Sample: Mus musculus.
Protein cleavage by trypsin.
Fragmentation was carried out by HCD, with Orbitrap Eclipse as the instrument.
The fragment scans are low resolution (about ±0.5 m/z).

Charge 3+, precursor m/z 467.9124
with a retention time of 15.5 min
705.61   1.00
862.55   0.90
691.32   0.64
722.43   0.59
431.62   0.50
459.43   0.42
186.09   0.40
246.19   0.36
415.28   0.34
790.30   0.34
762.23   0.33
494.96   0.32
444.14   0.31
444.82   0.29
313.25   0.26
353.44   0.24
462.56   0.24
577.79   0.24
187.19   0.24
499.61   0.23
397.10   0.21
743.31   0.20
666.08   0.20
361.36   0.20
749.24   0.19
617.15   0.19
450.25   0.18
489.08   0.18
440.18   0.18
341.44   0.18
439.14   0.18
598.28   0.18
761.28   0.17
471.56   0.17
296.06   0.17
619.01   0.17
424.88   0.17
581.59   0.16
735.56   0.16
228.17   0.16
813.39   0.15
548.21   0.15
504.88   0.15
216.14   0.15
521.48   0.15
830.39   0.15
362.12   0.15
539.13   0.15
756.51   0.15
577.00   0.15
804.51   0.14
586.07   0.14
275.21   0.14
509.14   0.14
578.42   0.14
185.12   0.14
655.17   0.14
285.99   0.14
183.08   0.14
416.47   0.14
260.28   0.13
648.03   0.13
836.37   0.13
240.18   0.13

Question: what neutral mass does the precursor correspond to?
Neutral mass = 3 × (m/z − 1.00728) = 1400.715 Da.

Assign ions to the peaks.
275.21 is y2 +KK | 705.61 is y6 | 804.51 is y7 +V | 494.96 is y9^2 +PS | 666.08 is y13^2 | 240.18 is b3 +APA | 598.28 is b7

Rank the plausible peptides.
#1 APASSPSVSEDVKK [confident, 99%]

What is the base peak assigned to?
The ion y6 accounts for m/z 705.61: the last 6 residues (SEDVKK), charge 1+.

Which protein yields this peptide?
Solute carrier family 4 (anion exchanger), member 1, adaptor protein (Slc4a1ap, E9PX68), residues 35 to 48.